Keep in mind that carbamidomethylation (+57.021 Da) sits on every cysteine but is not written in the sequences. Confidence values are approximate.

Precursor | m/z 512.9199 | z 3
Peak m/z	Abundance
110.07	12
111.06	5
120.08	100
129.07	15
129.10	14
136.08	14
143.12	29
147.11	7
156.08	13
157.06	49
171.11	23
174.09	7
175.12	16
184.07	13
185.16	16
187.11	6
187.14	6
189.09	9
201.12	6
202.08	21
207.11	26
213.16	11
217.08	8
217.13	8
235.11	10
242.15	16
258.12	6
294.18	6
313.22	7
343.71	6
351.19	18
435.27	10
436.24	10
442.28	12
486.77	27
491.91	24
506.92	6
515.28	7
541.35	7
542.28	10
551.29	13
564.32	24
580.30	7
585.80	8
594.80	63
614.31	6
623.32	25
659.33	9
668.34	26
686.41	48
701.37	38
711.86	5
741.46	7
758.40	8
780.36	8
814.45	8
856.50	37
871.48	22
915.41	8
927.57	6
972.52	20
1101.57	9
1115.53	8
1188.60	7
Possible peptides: unidentified
Neutral mass: 1535.738 Da

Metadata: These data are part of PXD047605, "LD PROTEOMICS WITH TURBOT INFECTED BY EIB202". Material from Scophthalmus maximus was analysed. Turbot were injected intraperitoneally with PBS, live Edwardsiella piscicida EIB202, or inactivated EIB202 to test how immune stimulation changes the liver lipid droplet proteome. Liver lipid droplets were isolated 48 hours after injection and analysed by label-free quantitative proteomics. Experimental condition: material: liver lipid droplets; time: 48 hours post-injection; treatment: PBS injection (control). The protease here was trypsin. The mass spectrometer used was Q Exactive HF, with HCD as the fragmentation method.